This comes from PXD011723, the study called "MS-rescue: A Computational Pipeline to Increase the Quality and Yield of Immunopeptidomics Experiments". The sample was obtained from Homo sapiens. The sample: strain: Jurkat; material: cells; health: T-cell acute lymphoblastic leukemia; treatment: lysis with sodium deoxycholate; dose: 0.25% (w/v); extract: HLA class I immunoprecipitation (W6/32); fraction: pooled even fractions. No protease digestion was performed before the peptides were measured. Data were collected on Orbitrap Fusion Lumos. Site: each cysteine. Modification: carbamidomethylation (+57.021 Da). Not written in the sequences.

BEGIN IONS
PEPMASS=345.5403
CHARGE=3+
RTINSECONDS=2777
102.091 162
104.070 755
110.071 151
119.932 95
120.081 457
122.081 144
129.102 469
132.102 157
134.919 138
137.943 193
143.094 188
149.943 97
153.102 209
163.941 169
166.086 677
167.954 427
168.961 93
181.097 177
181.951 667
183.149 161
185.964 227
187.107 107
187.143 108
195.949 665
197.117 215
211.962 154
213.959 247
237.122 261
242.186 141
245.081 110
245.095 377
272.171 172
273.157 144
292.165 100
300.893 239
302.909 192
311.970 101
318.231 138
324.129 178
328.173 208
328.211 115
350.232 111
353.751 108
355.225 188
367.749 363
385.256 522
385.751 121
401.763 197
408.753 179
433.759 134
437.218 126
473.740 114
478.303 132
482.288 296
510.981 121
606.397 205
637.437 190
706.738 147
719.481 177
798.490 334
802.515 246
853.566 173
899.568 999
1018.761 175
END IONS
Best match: APM[Oxidation]IKKIAF
Conf.: 99%
Elemental formula: C49H83N11O11S | Calculated mass: 1033.5994 Da | Error: -0.3 ppm | Backbone bonds with an ion: 7 of 8 | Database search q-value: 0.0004 | From protein: Telomere-associated protein RIF1 (RIF1, Q5UIP0) | Location: 286-294 | Species: Homo sapiens
Fragment annotation: 166.086 is y1+, 237.122 is y2+, 478.303 is y4+, 606.397 is y5+, 719.481 is y6+, 433.759 is y7++, 482.288 is y8++, 798.490 is b7+, 802.515 is y7-CH4SO+, 401.763 is y7-CH4SO++, 899.568 is y8-CH4SO+, 120.081 is imm. F